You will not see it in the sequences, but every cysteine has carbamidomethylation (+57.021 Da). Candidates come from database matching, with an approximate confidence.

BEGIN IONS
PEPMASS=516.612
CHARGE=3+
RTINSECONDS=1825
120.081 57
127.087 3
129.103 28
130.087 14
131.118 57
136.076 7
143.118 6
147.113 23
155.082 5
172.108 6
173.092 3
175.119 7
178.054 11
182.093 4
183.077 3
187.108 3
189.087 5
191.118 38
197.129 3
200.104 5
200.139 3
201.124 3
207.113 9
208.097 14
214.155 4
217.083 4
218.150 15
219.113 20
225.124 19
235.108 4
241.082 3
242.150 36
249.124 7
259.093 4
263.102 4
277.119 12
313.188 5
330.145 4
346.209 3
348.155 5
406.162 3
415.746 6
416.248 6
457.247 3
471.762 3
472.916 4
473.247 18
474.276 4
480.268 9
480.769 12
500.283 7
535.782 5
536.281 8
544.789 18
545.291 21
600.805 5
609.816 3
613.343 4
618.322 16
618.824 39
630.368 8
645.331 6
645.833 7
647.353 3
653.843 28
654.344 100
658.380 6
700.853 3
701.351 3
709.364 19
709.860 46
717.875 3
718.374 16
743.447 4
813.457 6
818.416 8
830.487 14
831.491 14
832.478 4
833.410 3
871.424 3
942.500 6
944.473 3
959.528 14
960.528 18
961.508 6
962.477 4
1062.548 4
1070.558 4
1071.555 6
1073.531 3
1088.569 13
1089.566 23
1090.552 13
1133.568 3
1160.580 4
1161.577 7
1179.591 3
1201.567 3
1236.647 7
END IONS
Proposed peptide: LQAFEESLRQQAK
ID confidence: almost certain, 99%
PTMs: none; Formula: C67H110N20O22; Calculated mass: 1546.8104 Da; Share of listed intensity explained: 42%; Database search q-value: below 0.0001; Precursor neutral mass: 1546.814 Da; Order not shown by the fragments: R9-Q10
Fragment matches: 120.081 is imm. F; 129.103 is y1-H2O; 130.087 is y1-NH3; 147.113 is y1; 200.139 is y2-H2O; 201.124 is y2-NH3; 214.155 is a2; 218.150 is y2; 225.124 is b2-NH3; 242.150 is b2; 313.188 is b3; 330.145 is int AFE-H2O; 346.209 is y3; 348.155 is int AFE; 406.162 is int FEE; 415.746 is y7++; 416.248 is y7++ isotope; 480.268 is y8++; 535.782 is y9-H2O++; 536.281 is y9-NH3++; 544.789 is y9++; 545.291 is y9++ isotope; 609.816 is y10-NH3++; 613.343 is y5-NH3; 618.322 is y10++; 630.368 is y5; 645.331 is y11-NH3++; 645.833 is y11-NH3++ isotope; 653.843 is y11++; 709.364 is y12-NH3++; 717.875 is y12++; 743.447 is y6; 813.457 is y7-NH3; 830.487 is y7; 831.491 is y7 isotope; 942.500 is y8-NH3; 959.528 is y8; 1070.558 is y9-H2O; 1088.569 is y9

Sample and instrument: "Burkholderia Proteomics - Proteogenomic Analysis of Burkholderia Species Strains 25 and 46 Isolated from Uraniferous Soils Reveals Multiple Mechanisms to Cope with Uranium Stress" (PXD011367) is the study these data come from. The analysed material came from Burkholderia sp. H5.7(2011). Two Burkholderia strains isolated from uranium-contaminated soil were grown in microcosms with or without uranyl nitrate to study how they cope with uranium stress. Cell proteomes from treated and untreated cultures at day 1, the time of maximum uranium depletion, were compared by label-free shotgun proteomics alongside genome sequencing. Recorded for this sample: strain: SRS-46; genome: SAMN08567954; material: cells; treatment: uranyl nitrate; dose: 1000 µM uranium; time: 1 day; medium: 4 M medium with 0.04% yeast extract. The proteins underwent trypsin digestion. The mass spectrometer was Q Exactive.